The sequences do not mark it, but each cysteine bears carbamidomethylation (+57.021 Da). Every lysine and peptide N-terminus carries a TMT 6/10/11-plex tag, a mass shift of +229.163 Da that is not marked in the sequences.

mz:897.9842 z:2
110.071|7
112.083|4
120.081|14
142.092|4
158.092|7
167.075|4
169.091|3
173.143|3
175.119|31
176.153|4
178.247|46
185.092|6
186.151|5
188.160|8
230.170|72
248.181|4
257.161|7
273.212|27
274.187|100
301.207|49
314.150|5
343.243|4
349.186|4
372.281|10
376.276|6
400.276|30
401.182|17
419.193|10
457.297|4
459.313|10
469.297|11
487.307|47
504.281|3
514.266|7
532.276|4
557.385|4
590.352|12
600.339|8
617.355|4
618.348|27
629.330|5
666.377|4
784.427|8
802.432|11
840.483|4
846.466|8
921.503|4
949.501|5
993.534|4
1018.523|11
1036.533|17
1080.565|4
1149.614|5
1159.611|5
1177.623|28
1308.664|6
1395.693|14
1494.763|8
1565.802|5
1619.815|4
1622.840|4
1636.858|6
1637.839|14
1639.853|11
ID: AVSMPSFSILGSDVR (high)
Mods: only the fixed ones
Molecular formula: C76[13C]4H132N19[15N]O24S
Calculated monoisotopic mass: 1793.9549 Da
Explained intensity: 76%
Cleavages seen: 11 of 14
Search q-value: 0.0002
Protein: Apolipoprotein B-100 (APOB, P04114)
Location: 3277-3291
Peak labels:
175.119 y(1)
274.187 y(2)
846.466 y(8)
993.534 y(9)
1080.565 y(10)
1177.623 y(11)
1308.664 y(12)
1395.693 y(13)
1494.763 y(14)
301.207 b(1)
400.276 b(2)
487.307 b(3)
618.348 b(4)
802.432 b(6)
949.501 b(7)
1036.533 b(8)
1149.614 b(9)
158.092 y(1)-17
257.161 y(2)-17
629.330 y(6)-17
532.276 y(10)-17^2
1159.611 y(11)-18
469.297 b(3)-18
600.339 b(4)-18
784.427 b(6)-18
1018.523 b(8)-18
273.212 a(1)
372.281 a(2)
459.313 a(3)
590.352 a(4)
921.503 a(7)
185.092 int(PS)
419.193 int(PSFS)
120.081 imm. F
230.170 whole tag

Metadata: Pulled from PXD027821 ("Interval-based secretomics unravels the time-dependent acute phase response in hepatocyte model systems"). Organism: Homo sapiens. The sample: material: secretome (cell culture supernatant). Digestion of the proteins employed trypsin. Instrument = Q Exactive.